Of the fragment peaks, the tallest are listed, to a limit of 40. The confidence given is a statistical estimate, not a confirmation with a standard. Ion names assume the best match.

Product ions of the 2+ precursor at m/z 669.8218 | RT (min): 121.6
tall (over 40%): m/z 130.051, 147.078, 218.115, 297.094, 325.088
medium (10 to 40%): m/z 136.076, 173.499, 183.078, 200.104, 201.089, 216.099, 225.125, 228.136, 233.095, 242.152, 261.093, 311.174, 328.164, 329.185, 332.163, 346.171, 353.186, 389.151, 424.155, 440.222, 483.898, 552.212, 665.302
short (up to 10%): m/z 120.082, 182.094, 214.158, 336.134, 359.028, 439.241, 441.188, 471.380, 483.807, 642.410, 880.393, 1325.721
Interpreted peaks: 130.051 (y1-NH3+); 136.076 (immonium Y); 147.078 (y1+); 200.104 (y2-H2O+); 201.089 (y2-NH3+); 214.158 (int QL-CO); 216.099 (int SQ); 218.115 (y2+); 228.136 (int VQ); 233.095 (int C(+58.01)V-CO); 242.152 (int QL); 261.093 (int C(+58.01)V); 297.094 (a2+); 311.174 (int QLS-H2O); 325.088 (b2+); 328.164 (y3-H2O+); 329.185 (int QLS); 346.171 (y3+); 389.151 (int C(+58.01)VQ); 424.155 (b3+); 552.212 (b4+); 665.302 (b5+); 880.393 (b7+)
Putative peptide: YC(+58.01)VQLSQIQAQ (99%)
PTMs: carboxymethylation on C2 | Precursor mass error: +0.4 ppm | Matched intensity: 79% | Backbone bonds with an ion: 8 of 10 | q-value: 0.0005 | From protein: Keratin, type I cytoskeletal 10 (KRT10, P13645) | Position in protein: 400-410

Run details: The sample was taken from Homo sapiens. Sample details: material: immortalized podocytes, streptavidin pulldown; treatment: BioID bait Cdc42; genotype: nucleotide-free mutant. Digestion of the proteins employed trypsin. Which instrument? Orbitrap Fusion.